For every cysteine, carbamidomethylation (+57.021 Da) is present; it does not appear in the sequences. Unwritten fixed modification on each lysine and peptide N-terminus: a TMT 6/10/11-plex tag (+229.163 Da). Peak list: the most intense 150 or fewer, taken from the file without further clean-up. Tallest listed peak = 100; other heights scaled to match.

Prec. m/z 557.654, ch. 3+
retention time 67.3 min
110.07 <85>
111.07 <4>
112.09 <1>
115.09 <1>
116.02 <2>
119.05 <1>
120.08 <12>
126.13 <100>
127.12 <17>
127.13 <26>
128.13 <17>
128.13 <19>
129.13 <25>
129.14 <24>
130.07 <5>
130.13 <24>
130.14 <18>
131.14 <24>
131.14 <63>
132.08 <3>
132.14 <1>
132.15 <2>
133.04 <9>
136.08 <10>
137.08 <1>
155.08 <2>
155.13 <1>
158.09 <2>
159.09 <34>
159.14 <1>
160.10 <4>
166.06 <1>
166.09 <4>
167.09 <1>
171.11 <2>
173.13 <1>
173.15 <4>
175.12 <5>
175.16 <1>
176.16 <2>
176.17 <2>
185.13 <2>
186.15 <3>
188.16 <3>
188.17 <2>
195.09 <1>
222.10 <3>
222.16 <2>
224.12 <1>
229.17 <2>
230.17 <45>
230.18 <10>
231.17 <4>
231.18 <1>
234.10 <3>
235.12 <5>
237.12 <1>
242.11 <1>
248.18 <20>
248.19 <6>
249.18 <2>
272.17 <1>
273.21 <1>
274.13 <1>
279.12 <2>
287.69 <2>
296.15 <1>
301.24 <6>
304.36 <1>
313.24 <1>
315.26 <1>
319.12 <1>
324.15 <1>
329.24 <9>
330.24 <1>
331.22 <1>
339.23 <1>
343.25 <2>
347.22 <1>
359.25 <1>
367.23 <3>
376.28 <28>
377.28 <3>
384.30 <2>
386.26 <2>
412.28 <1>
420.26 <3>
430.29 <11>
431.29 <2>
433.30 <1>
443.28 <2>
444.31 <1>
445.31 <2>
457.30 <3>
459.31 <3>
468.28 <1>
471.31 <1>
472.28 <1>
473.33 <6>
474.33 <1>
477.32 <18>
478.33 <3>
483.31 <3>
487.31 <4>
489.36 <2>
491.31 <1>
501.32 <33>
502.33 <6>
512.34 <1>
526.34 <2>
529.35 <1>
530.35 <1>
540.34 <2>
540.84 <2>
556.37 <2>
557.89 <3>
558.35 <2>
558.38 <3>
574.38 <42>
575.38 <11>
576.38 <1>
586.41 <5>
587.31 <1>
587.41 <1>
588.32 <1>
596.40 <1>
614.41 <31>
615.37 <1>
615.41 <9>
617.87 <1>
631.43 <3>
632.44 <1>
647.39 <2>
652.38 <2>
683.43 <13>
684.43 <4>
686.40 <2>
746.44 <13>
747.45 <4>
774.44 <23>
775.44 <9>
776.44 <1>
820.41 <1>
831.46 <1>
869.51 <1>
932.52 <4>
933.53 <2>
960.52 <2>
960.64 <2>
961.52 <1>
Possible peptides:
  VTALCWHPTK: secure, 99%
Protein: Gem-associated protein 5 (GEMIN5, Q8TEQ6) | Protein's organism: Homo sapiens | Residues whose order the peaks leave open: none
Identified fragments:
m/z 126.13: tag reporter
m/z 110.07: imm(H)
m/z 131.14: tag reporter
m/z 230.17: cleaved tag
m/z 574.38: y3
m/z 159.09: imm(W)
m/z 501.32: b3
m/z 614.41: b4
m/z 376.28: y1
m/z 127.13: tag reporter
m/z 129.13: tag reporter
m/z 129.14: tag reporter
m/z 130.13: tag reporter
m/z 131.14: tag reporter
m/z 774.44: b5
m/z 128.13: tag reporter
m/z 477.32: y2
m/z 130.14: tag reporter
m/z 128.13: tag reporter
m/z 127.12: tag reporter
m/z 746.44: a5
m/z 430.29: b2
m/z 575.38: y3 isotope
m/z 133.04: imm(C(cam))
m/z 775.44: b5 isotope
m/z 329.24: b1
m/z 615.41: b4 isotope
m/z 301.24: a1
m/z 502.33: b3 isotope
m/z 473.33: a3
m/z 586.41: a4
m/z 235.12: int. HP
m/z 111.07: imm(H) isotope
m/z 932.52: a6
m/z 747.45: a5 isotope
m/z 160.10: imm(W) isotope
m/z 231.17: cleaved tag isotope
m/z 483.31: b3-18
m/z 459.31: y2-18
m/z 478.33: y2 isotope
m/z 377.28: y1 isotope
m/z 556.37: y3-18
m/z 132.15: tag reporter isotope
m/z 960.52: b6
m/z 933.53: a6 isotope
m/z 185.13: int. AL
m/z 287.69: y3^2
m/z 431.29: b2 isotope
m/z 776.44: b5 2nd isotope
m/z 587.41: a4 isotope
m/z 324.15: int. WH
m/z 132.14: tag reporter isotope
m/z 412.28: b2-18
m/z 330.24: b1 isotope
m/z 576.38: y3 2nd isotope
m/z 296.15: int. WH-28
m/z 359.25: y1-17
m/z 474.33: a3 isotope
m/z 961.52: b6 isotope
m/z 596.40: b4-18
m/z 347.22: y4-18^2

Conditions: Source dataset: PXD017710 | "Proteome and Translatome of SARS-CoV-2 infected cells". The material is from Homo sapiens. enzyme=trypsin. Instrument: Q Exactive HF, HCD.